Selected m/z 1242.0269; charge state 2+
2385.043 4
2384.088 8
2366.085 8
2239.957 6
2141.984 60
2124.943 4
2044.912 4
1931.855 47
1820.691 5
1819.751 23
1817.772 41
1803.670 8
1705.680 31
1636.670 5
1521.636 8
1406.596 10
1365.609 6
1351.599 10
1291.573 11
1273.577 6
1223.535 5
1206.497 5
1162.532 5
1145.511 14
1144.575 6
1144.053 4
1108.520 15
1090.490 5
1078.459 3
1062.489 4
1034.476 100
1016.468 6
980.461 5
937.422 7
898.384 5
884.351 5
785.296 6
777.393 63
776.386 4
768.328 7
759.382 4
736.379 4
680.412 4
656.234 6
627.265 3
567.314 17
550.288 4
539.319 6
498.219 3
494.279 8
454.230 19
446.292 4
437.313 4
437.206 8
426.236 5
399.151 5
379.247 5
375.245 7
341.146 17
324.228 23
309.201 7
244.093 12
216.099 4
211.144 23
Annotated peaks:
y3 379.247
y4 494.279
y7 777.393
y8 937.422
y9 1034.476
y10 1162.532
y11 1291.573
y12 1406.596
y13 1521.636
y14 1636.670
y15 1803.670
y19 2239.957
b2 244.093
b3 341.146
b4 454.230
b5 567.314
y7-H2O 759.382
y9-H2O 1016.468
y10-NH3 1145.511
y11-H2O 1273.577
y15-H3PO4 1705.680
y17-H3PO4 1931.855
y18-H3PO4 2044.912
y19-H3PO4 2141.984
b4-NH3 437.206
b5-NH3 550.288
b11-H3PO4 1223.535
b12-H3PO4 1351.599
a2 216.099
a4 426.236
a5 539.319
PI internal 211.144
PII internal 324.228
PGED internal 399.151
PIII internal 437.313
PGEDV internal 498.219
PGEDVE internal 627.265
PC[Carbamidomethyl]PGED internal 656.234
Likeliest peptide: NEPIIIS[Phospho]DDDEQPC[Carbamidomethyl]PGEDVEK[Label:2H(4)]
Match probability: 0.99
Modified residues: phosphorylation on S7, carbamidomethylation on C14 and a SILAC label on K21; Elemental formula: C99H152[2H]4N25O45PS; Residues whose order the peaks leave open: N1-E2, P15-E17, V19-K21

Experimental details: organism=Homo sapiens. The study asks why CD22BBz CAR T-cells respond poorly to antigen-low leukemia, using SILAC phosphoproteomics. CD22BBz CAR Jurkat cells were co-incubated for 15 minutes with NALM6 cells expressing wild-type or low CD22. Heavy and light CAR-Jurkat cells were mixed per replicate, with label-flip in two of four replicates. Digestion was done with trypsin. Spectra from Q Exactive HF-X. Multiply charged fragments may be listed at their singly charged m/z, since the data were charge-deconvoluted.